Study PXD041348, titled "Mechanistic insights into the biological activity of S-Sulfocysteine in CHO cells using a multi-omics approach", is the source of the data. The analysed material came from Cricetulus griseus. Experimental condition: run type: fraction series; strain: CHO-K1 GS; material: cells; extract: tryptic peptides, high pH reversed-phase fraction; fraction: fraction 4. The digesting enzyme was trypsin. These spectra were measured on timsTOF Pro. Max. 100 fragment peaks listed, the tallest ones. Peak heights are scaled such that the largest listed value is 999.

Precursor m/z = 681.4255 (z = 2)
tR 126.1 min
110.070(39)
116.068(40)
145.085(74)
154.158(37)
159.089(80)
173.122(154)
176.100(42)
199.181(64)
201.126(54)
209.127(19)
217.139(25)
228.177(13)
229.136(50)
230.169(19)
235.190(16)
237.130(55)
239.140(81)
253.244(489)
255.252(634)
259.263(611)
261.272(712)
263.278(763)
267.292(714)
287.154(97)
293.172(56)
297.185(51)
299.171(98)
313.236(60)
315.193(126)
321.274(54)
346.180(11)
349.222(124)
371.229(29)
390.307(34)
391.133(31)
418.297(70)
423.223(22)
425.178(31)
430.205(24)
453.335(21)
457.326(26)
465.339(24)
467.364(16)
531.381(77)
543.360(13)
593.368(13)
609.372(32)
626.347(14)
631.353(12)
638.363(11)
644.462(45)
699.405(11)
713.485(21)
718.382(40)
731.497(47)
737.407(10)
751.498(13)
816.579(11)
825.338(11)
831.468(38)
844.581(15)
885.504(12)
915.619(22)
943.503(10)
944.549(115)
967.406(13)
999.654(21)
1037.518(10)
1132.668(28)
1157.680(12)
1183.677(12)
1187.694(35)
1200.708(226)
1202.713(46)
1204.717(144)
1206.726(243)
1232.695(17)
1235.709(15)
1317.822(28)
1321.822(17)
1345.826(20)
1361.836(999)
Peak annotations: y3 at 346.18, a1 at 390.31, b1 at 418.30, y4-NH3 at 430.21, b2 at 531.38, y6 at 631.35, b3 at 644.46, b4-H2O at 713.49, y7 at 718.38, b4 at 731.50, y8 at 831.47, b5 at 844.58, b6 at 915.62, y9 at 944.55, p at 1361.84
Best match: (tmtpro)-ILISLATGNR 90%
Formula: C54[13C]7H109N15[15N]2O17
Theoretical neutral mass: 1360.8363 Da
Precursor error: +0.1 ppm
Source protein: Annexin (Anxa6, A0A8C2LS71)
Protein's organism: Cricetulus griseus
Stretches of unproven order: G8-R10